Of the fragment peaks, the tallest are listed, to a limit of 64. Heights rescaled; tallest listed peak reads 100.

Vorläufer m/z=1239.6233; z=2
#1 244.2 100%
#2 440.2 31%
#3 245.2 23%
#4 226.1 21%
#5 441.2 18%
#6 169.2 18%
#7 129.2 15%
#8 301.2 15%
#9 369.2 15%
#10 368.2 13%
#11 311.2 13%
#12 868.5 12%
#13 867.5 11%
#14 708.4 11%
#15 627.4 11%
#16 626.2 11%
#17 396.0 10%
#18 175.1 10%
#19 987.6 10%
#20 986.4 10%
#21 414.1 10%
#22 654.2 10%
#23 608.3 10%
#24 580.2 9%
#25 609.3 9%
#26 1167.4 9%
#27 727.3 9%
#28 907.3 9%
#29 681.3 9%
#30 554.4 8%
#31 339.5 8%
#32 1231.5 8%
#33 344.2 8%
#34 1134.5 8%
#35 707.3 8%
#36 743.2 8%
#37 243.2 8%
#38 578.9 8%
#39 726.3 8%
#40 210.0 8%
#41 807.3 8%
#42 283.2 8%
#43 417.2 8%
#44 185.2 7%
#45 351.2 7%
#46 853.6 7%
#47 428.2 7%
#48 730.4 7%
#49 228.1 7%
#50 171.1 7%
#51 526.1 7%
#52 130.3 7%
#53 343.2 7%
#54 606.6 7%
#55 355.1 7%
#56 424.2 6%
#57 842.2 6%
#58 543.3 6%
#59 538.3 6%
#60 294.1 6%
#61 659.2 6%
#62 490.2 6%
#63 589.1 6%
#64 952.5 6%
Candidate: ENGIETVKDFVYTDAELNPVPK (confidence 0.99)
Elemental formula: C111H172N26O38 | Precursor error: -0.2 ppm | Intensity explained: 41% | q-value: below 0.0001 | Source protein: Putative virion structural protein 10 (SPN3US_0084, G5DEH7) | Protein's organism: Salmonella phage | Measured neutral mass: 2477.232 Da
Marked peaks: 244.2 (y2); 343.2 (y3); 440.2 (y4); 554.4 (y5); 867.5 (y8); 868.5 (y15^2); 301.2 (b3); 414.1 (b4); 543.3 (b5); 743.2 (b7); 986.4 (b9); 129.2 (y1-H2O); 226.1 (b2-H2O); 283.2 (b3-H2O); 526.1 (b5-NH3); 626.2 (b6-H2O); 726.3 (b7-NH3); 853.6 (b8-H2O)

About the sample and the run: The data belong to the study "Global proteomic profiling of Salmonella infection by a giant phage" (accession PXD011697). The sample comes from Salmonella phage SPN3US. The digesting enzyme was trypsin. For these measurements the instrument was Orbitrap Fusion Lumos. Fragment m/z values are accurate only to about 0.5.